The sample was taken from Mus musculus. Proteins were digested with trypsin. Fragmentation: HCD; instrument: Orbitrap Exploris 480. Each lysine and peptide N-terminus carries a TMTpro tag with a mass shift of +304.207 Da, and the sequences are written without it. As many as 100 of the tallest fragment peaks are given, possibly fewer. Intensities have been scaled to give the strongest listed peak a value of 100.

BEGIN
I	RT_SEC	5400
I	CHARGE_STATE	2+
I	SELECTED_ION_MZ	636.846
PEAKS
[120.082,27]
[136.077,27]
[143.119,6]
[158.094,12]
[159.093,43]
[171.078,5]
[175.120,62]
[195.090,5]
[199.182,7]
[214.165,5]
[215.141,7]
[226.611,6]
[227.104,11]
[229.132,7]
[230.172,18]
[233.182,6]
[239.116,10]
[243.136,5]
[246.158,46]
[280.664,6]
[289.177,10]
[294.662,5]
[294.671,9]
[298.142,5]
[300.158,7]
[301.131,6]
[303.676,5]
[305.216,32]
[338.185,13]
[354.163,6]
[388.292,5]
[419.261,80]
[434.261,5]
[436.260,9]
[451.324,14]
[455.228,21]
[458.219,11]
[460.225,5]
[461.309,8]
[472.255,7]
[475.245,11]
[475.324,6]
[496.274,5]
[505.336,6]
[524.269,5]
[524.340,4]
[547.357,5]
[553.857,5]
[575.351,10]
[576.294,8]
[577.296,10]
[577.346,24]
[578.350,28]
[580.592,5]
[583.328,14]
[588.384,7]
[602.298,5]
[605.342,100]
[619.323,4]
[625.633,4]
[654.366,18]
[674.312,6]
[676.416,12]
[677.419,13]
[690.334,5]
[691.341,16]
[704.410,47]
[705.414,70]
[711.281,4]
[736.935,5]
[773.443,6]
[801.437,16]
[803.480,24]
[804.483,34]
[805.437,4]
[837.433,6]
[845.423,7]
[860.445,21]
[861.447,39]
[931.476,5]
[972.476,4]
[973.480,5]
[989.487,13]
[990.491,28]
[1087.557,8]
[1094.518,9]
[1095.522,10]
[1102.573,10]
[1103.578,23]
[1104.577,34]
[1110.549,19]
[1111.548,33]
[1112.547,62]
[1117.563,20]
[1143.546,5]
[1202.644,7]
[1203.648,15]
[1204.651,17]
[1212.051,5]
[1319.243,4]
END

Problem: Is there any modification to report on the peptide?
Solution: No, there is none to report.

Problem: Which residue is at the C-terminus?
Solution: R, that is, arginine.

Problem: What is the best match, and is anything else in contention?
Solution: MFAFPEAR (98%)

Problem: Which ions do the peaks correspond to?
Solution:
| m/z | ion |
|---|---|
| 120.082 | imm(F) |
| 158.094 | y1-NH3 |
| 175.120 | y1 |
| 229.132 | y2-NH3 |
| 246.158 | y2 |
| 305.216 | cleaved tag |
| 436.260 | b1 |
| 455.228 | y4-NH3 |
| 472.255 | y4 |
| 583.328 | b2 |
| 602.298 | y5-NH3 |
| 619.323 | y5 |
| 654.366 | b3 |
| 773.443 | a4 |
| 801.437 | b4 |
| 837.433 | y7 |
Another precursor seems to contribute: NWVVLEGLNTHYR, charge 3, m/z 635.69; its peaks: y2 338.185, y3 475.245, y4 576.294, b2 605.342, y5 690.334, b3 704.410, b4 803.480, y7 860.445, y8 989.487, y9 1102.573